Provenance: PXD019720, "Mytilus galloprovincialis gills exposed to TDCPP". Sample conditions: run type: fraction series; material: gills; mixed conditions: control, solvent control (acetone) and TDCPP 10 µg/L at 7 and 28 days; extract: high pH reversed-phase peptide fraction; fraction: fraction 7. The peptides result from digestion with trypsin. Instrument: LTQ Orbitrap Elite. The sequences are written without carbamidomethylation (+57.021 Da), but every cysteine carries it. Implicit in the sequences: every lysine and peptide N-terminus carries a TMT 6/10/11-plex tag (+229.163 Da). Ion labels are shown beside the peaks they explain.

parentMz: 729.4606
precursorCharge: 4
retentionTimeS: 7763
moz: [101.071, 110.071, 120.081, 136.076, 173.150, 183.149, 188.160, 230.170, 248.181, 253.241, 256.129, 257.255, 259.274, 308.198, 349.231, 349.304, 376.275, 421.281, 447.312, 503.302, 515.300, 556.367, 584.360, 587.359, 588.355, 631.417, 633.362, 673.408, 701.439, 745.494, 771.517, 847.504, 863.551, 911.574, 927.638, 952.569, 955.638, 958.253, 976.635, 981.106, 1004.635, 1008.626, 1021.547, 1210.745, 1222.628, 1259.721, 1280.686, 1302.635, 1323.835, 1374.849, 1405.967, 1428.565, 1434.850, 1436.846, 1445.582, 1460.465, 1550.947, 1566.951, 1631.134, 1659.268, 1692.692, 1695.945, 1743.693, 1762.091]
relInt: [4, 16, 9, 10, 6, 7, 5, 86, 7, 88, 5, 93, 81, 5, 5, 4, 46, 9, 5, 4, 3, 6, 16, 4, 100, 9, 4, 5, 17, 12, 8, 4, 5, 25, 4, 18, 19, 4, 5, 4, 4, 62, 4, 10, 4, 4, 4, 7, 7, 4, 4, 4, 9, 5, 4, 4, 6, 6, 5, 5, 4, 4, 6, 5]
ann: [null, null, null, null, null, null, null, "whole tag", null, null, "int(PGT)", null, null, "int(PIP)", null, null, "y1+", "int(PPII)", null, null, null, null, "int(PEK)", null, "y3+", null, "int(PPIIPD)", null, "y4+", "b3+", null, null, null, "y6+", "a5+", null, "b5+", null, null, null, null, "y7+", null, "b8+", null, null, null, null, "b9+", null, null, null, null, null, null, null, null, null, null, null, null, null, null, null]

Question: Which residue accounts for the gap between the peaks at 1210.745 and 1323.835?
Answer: Taking the difference yields 113.090, in agreement with leucine or isoleucine (L/I), residue mass 113.084.

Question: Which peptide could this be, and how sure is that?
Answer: TGKPIPGTIPEKPPIIPDK (99%)